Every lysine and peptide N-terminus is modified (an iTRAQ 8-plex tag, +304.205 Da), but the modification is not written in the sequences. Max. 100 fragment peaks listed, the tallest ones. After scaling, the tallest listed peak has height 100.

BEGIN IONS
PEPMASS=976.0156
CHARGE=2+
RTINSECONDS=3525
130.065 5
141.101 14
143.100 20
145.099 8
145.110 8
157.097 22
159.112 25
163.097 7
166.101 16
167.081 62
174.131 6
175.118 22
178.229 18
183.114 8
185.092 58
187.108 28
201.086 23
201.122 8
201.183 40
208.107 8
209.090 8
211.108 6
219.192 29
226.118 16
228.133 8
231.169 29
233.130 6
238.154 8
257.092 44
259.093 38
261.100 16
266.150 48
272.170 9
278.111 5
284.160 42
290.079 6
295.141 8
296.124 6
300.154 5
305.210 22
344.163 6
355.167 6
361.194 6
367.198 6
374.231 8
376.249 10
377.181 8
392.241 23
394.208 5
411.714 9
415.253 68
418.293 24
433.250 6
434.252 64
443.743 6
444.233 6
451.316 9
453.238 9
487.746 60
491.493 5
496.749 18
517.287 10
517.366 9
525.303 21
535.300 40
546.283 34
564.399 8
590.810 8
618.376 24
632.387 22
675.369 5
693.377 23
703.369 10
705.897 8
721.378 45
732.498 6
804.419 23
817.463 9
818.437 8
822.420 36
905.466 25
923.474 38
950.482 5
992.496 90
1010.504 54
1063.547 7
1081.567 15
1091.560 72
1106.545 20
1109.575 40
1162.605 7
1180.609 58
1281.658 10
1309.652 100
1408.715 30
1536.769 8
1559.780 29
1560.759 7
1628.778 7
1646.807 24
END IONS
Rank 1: ETWTTSVAEVQPSVL
Probability: 99%
Not ruled out: nothing close
Mods: only the fixed ones; Chemical formula: C80[13C]7H139N20[15N]O29; Backbone bonds with an ion: 12 of 14; From protein: Prothrombin (F2, P00735); Protein positions: 512-526; Protein's organism: Bos taurus; Cleavage: one end was not made by the enzyme; Residues whose order the peaks leave open: P12-S13, V14-L15
What each peak is: 1309.65 b9, 992.50 b6-18, 1091.56 b7-18, 415.25 y4, 434.25 b1, 167.08 int(PS-18), 185.09 int(PS), 1180.61 b8, 1010.50 b6, 266.15 int(PSV-18), 721.38 b3, 284.16 int(PSV), 1109.58 b7, 535.30 b2, 923.47 b5, 822.42 b4, 1408.72 b10, 231.17 y2, 187.11 int(SV), 159.11 int(SV-28), 905.47 b5-18, 693.38 a3, 804.42 b4-18, 201.09 int(AE), 157.10 int(PS-28), 305.21 whole tag, 525.30 y5-18, 226.12 int(QP), 1281.66 a9, 517.29 b2-18, 703.37 b3-18, 228.13 int(VQ), 1536.77 b11, 1162.61 b8-18, 300.15 int(VAE)

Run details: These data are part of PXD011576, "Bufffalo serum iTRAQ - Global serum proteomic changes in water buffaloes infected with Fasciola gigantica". Organism of origin: Bos taurus. Experimental condition: material: serum; extract: abundant protein depletion (ProteoMiner), tryptic peptides. Cleaved with trypsin. Peptides were fragmented with HCD and the spectra were recorded on LTQ Orbitrap.